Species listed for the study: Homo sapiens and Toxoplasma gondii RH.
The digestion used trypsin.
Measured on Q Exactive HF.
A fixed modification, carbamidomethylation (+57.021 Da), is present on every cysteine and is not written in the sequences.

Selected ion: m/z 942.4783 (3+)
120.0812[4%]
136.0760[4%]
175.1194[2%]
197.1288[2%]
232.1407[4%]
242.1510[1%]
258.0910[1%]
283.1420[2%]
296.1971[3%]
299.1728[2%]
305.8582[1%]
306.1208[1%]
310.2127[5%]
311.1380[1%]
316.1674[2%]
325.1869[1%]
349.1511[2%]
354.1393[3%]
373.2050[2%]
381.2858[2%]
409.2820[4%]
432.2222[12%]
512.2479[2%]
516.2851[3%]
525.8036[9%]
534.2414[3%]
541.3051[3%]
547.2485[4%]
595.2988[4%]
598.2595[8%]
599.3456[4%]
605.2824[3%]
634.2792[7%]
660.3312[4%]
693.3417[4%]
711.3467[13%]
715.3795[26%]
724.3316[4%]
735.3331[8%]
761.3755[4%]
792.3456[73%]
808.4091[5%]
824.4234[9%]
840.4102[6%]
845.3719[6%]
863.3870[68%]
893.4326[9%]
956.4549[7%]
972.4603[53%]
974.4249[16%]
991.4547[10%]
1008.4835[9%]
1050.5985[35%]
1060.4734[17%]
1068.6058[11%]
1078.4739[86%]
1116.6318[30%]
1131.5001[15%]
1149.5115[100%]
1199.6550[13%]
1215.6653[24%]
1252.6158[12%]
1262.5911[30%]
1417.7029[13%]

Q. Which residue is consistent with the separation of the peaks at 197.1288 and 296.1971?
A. Peak-to-peak difference 99.0683; matches valine (V), residue mass 99.0684.

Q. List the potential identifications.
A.
- VPVLPFASLGSFYGQLASQAGTSDAEGR 99%

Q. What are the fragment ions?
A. 120.08 imm(F), 136.08 imm(Y), 175.12 y1, 197.13 b2, 232.14 y2, 242.15 internal QL, 283.14 internal FY-CO, 296.20 b3, 299.17 internal GQL, 310.21 internal PVL, 311.14 internal FY, 316.17 internal PFA, 349.15 internal YGQ, 381.29 a4, 409.28 b4, 432.22 y4, 516.29 internal PFASL, 547.25 y5, 634.28 y6, 724.33 y15++, 735.33 y7, 792.35 y8, 845.37 y9-H2O, 863.39 y9, 974.42 y10-NH3, 991.45 y10, 1050.60 b11-H2O, 1060.47 y11-H2O, 1068.61 b11, 1078.47 y11, 1131.50 y12-H2O, 1149.51 y12, 1215.67 b12, 1262.59 y13

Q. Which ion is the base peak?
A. m/z 1149.5115 corresponds to y12, i.e. the last 12 residues (ASQAGTSDAEGR), charge 1+.

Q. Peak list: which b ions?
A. b2, b3, b4, b11 and b12.

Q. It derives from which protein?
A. Putative signal recognition particle domain protein (BN1205_061170, B9Q734, Toxoplasma gondii), residues 596 to 623.